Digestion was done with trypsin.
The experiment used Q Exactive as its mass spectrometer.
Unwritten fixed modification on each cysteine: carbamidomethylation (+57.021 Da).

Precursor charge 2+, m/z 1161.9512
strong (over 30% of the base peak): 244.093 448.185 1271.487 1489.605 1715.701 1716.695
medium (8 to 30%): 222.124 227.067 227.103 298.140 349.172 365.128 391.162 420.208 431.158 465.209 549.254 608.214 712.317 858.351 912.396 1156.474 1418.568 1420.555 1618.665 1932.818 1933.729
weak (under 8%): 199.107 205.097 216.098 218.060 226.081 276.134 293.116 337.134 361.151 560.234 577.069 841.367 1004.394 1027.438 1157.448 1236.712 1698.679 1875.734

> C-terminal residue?
K (lysine).

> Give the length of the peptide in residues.
The peptide has 20 residues.

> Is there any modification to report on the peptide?
No modification to report.

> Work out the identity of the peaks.
y3+ +SDK at 349.172 | y4+ +A at 420.208 | y5+ +E at 549.254 | y6+ +Y at 712.317 | y7+ +E at 841.367 | y8+ +A at 912.396 | y9+ +D at 1027.438 | y10+ +E at 1156.474 | y11+ +D at 1271.487 | y12+ +F at 1418.568 | y13+ +A at 1489.605 | y14+ +E at 1618.665 | y15+ +P at 1715.701 | y15++ at 858.351 | y16+ +C at 1875.734 | b2+ +DQ at 244.093 | b3+ +F at 391.162 | b4+ +G at 448.185 | b5+ +C at 608.214 | y15-NH3+ at 1698.679 | b2-H2O+ at 226.081 | b2-NH3+ at 227.067 | b4-NH3+ at 431.158 | a2+ at 216.098 | int. PE-CO at 199.107 | int. FG at 205.097 | int. GC at 218.060 | int. PE at 227.103 | int. QF at 276.134 | int. EY at 293.116 | int. PEA at 298.140 | int. FGC at 365.128 | int. PEAFD at 560.234 | y15+ 13C at 1716.695

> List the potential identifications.
DQFGCPEAFDEDAEYEASDK
ID confidence: secure, 99%

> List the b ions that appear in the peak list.
b2, b3, b4 and b5.

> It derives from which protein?
Chitin-binding type-3 domain-containing protein (THAPSDRAFT_bd1880, B8LEM7, Thalassiosira pseudonana), residues 349 to 368.